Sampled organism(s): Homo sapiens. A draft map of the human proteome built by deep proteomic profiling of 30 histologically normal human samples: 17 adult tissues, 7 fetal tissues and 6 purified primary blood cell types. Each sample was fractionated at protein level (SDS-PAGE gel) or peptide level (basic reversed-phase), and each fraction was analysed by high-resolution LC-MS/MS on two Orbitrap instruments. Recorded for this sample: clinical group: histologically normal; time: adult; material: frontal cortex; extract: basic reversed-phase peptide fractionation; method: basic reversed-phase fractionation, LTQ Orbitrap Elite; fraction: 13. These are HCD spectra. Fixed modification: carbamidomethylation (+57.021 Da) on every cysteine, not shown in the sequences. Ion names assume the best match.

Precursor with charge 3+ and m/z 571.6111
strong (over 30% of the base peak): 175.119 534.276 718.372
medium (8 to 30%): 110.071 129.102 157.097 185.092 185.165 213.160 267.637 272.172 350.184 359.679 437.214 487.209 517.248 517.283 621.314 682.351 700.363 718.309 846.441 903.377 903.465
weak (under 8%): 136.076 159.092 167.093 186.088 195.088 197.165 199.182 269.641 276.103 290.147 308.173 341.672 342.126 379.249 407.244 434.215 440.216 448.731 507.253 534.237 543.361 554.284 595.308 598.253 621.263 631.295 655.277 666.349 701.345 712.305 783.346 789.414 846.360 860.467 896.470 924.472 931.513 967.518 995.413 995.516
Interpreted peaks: y1 +R (175.119); y2 +D (290.147); y3 +F (437.214); y4 +P (534.276); y4++ (267.637); y5 +S (621.314); y6++ +P (359.679); b2 +VL (213.160); b4 +GH (407.244); b5 +M[Oxidation] (554.284); b6 +Q (682.351); b6++ (341.672); b8++ +QG (434.215); y4-NH3 (517.248); y10-H2O++ (507.253); a2 (185.165); a4 (379.249); int GGA (186.088); int LGH (308.173); int GHM[Oxidation] (342.126); H immonium (110.071)
Best candidate: VLGHM[Oxidation]QQGGAPSPFDR
Probability: 99%
Mods: oxidation on M5 | Elemental formula: C73H113N23O23S | Calculated monoisotopic mass: 1711.8100 Da | Error: +0.8 ppm | Share of listed intensity explained: 42% | Bond coverage: 11 of 15 | Species: Homo sapiens | Measured neutral mass: 1711.811 Da | Residues the ladder does not order: V1-L2, G3-H4, Q7-G8, G9-A10